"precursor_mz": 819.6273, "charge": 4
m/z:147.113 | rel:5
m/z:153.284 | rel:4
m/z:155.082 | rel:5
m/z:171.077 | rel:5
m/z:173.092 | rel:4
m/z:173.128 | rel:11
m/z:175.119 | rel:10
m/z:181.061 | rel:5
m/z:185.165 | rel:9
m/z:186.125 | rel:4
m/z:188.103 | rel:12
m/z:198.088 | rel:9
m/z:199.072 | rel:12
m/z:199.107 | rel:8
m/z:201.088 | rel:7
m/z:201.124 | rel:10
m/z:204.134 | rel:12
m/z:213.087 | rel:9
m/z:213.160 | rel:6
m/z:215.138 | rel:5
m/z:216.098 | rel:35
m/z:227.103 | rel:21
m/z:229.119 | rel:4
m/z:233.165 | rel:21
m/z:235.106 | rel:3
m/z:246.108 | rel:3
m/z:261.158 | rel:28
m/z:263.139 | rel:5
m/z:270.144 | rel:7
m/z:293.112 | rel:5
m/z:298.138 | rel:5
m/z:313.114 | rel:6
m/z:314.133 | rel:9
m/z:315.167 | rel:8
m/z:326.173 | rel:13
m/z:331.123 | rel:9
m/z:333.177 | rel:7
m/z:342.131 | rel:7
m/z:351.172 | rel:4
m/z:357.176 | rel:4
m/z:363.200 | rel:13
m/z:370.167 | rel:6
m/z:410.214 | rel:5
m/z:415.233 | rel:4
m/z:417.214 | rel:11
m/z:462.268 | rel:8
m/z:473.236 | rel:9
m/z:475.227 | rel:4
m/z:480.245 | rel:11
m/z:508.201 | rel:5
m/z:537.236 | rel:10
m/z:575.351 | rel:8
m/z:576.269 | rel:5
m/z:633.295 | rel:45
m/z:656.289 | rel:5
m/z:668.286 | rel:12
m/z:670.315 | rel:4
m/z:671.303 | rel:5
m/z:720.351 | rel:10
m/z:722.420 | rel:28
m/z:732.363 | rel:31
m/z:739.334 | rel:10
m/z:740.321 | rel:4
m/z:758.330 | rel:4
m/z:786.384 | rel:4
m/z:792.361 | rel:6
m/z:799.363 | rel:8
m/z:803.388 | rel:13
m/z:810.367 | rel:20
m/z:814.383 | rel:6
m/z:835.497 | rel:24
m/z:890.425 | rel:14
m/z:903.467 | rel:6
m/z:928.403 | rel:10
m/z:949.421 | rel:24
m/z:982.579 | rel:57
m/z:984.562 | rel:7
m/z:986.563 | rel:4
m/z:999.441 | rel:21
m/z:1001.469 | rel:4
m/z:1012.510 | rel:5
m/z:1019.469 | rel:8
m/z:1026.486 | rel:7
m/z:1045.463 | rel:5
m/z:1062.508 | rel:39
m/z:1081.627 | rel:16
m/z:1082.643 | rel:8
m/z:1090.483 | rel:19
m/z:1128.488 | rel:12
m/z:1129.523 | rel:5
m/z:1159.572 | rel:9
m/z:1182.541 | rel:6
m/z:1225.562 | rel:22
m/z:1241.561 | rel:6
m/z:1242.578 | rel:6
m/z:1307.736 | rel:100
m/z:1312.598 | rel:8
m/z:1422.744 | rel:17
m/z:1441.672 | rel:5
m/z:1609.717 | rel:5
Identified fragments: 147.113: y1, 204.134: y2, 333.177: y3, 480.245: y4, 670.315: y5, 799.363: y6, 928.403: y7, 999.441: y8, 1128.488: y9, 1241.561: y10, 1312.598: y11, 949.421: b8, 1062.508: b9, 1225.562: b10, 1609.717: b14, 186.125: y2-H2O, 315.167: y3-H2O, 199.107: b2-NH3, 314.133: b3-NH3, 1045.463: b9-NH3
Leading candidate: KSDLFQDDLYPDTAGPEAALEAEEW(+3.99)FEGK - 90%
PTMs: oxidation to kynurenine on W25
Formula: C146H211N33O53
Explained intensity: 20%
Bonds covered: 15 of 28
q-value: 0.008
Protein match: Coronin-1C (CORO1C, Q9ULV4)
Protein positions: 353-381
Taxon: Homo sapiens
Neutral mass: 3274.480 Da
Order not fixed by the main ion series: K1-D8, P11-A14, G15-A18

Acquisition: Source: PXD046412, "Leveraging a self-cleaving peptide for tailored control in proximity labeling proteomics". The specimen is from Homo sapiens. Sample details: material: cells; extract: streptavidin pull-down of biotinylated proteins. The enzyme used for digestion was trypsin. Spectra were acquired on Q Exactive HF. Fragment peaks have been charge-reduced to 1+ wherever their charge could be determined.